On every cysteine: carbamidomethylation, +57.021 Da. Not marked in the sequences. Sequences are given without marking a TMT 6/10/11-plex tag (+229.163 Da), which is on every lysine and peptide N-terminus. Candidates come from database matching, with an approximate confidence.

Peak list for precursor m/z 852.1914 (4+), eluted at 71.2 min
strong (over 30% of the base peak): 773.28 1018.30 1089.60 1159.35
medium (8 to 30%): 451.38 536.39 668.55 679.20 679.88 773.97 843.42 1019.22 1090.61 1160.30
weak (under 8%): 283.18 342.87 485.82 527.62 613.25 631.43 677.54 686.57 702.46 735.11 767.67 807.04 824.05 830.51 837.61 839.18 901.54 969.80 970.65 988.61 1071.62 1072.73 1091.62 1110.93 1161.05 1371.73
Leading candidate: AQTTAQASTPGQPPPQPQAPSHAAGQSALPQR
Posterior probability: 0.90
Modifications: only the fixed ones | Monoisotopic mass: 3404.7388 Da | Intensity explained: 69% | Bonds covered: 9 of 31 | Protein match: E1A-binding protein p400 (EP400, Q96L91) | Residues: 1556-1587 | Measured neutral mass: 3404.736 Da
Peaks accounted for: 1018.30 -> y20++ | 773.28 -> y23+++ | 1159.35 -> y23++ | 1089.60 -> b9 | 679.20 -> y20+++ | 1090.61 -> b9 iso1 | 451.38 -> b7++ | 807.04 -> y24+++ | 969.80 -> y19++ | 1371.73 -> b12 | 830.51 -> b6 | 1071.62 -> b9-H2O | 901.54 -> b7 | 1110.93 -> y22++ | 702.46 -> b5 | 988.61 -> b8 | 631.43 -> b4 | 1072.73 -> b9-H2O iso1

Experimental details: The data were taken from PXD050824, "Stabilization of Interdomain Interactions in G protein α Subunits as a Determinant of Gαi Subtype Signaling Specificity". Organism of origin: Homo sapiens. enzyme=trypsin. Fragmentation by CID; spectra measured on Orbitrap Fusion. Fragment m/z values are accurate only to about 0.5.